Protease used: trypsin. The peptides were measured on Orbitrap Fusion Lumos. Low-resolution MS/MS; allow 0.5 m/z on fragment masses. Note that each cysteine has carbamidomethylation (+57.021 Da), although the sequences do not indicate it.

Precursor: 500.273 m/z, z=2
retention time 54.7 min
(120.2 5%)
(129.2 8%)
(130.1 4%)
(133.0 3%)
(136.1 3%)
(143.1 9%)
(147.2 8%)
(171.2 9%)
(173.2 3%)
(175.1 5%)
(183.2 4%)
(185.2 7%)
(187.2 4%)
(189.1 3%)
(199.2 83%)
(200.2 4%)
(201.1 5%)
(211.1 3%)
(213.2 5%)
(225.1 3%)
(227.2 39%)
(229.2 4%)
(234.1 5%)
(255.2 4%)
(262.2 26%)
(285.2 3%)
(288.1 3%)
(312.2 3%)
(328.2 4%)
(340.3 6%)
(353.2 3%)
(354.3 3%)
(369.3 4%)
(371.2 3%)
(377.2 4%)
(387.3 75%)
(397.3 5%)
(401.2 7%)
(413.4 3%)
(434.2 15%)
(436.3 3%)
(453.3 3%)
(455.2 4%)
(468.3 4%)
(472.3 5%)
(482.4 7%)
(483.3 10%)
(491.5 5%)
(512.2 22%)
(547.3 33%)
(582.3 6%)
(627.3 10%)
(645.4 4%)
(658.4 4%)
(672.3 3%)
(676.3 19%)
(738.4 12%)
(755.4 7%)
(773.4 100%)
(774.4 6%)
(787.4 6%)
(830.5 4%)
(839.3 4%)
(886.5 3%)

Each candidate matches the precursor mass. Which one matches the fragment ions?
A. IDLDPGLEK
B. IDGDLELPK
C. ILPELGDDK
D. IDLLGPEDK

Answer C: ILPELGDDK. Count the b and y ions that match: 4 for A, 4 for B, 12 for C and 8 for D.

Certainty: 99%
Peak labels: 129.2 y1-H2O, 147.2 y1, 199.2 a2, 227.2 b2, 262.2 y2, 377.2 y3, 387.3 y7(2+), 434.2 y4, 453.3 b4, 547.3 y5, 658.4 y6-H2O, 676.3 y6, 738.4 b7, 755.4 y7-H2O, 773.4 y7, 774.4 y7+i, 886.5 y8